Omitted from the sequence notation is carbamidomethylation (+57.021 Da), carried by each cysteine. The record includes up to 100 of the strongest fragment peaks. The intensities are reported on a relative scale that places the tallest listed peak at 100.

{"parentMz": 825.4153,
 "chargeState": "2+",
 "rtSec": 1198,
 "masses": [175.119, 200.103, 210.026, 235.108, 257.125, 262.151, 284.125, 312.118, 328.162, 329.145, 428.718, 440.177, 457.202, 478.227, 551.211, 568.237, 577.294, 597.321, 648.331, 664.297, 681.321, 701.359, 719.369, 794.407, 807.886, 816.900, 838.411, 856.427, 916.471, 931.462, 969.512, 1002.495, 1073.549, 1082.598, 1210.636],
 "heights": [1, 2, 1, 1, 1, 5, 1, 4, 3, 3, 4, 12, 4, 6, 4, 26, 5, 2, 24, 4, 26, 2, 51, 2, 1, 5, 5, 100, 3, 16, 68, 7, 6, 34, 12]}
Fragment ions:
- y1, 175.119
- y2, 262.151
- y4, 478.227
- y5, 577.294
- y6, 648.331
- y7, 719.369
- y8, 856.427
- y8++, 428.718
- y9, 969.512
- y10, 1082.598
- b3, 312.118
- b4, 440.177
- b5, 568.237
- b6, 681.321
- b7, 794.407
- b8, 931.462
- b9, 1002.495
- y7-H2O, 701.359
- y8-H2O, 838.411
- y11-NH3++, 597.321
- b5-NH3, 551.211
- b6-NH3, 664.297
- a3, 284.125
- precursor-NH3++, 816.900
- internal AQ, 200.103
- internal QQ, 257.125
- internal AQQ, 328.162
- internal EAQ, 329.145
- internal EAQQ, 457.202
Proposed peptide: [Gln->pyro-Glu]-QEAQQLLHAAVSESR
Probability correct: 99%
PTMs: cyclisation to pyroglutamate on the N-terminus
Calculated mass: 1648.8169 Da
Explained intensity: 94%
Bond coverage: 11 of 14
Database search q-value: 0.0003
Source protein: DnaK family protein (BN1205_070540, B9QLT2)

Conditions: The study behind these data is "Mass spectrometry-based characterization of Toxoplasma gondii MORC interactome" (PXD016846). Species listed for the study: Toxoplasma gondii RH and Toxoplasma gondii PRU. The sample: genotype: HA-Flag-tagged MORC, ku80 knockout; material: parasite cell extract, affinity purified eluate gel band; treatment: anti-FLAG pull-down of MORC. Peptides were generated by digestion with trypsin.